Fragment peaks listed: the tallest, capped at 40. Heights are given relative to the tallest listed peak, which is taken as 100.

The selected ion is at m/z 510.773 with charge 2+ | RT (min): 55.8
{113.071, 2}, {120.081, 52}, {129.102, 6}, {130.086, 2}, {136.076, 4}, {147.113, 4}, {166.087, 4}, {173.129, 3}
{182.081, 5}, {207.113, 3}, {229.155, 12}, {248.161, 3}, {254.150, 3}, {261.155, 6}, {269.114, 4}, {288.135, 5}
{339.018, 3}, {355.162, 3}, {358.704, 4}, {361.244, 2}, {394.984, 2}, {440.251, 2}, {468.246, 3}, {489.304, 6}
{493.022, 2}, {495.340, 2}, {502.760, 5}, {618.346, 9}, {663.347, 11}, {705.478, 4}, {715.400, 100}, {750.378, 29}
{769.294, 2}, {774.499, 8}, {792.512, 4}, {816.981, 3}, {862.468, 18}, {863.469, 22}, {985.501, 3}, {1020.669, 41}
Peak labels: 147.113: y1 +K; 248.161: y2 +T; 361.244: y3 +L; 489.304: y5 +GA; 618.346: y6 +E; 715.400: y7 +P; 862.468: y8 +F; 129.102: y1-H2O; 130.086: y1-NH3; 288.135: b3-H2O; 355.162: internal PEGA; 468.246: internal PEGAL; 120.081: Imm-F
Best candidate: ASFPEGALTK
Estimated probability: 99%
Alternatives: -
Chemical formula: C46H73N11O15 | Theoretical neutral mass: 1019.5288 Da | Share of listed intensity explained: 52% | Bonds covered: 7 of 9 | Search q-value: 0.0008 | Residues whose order the peaks leave open: A1-S2, G6-A7

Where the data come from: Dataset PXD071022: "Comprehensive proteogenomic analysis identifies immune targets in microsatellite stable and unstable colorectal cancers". Sample: Homo sapiens. Recorded for this sample: material: primary tumor tissue (colon); clinical group: colorectal adenocarcinoma; extract: HLA class I peptides (W6/32 immunoprecipitation). Protease digestion: not performed. Acquired on Orbitrap Ascend.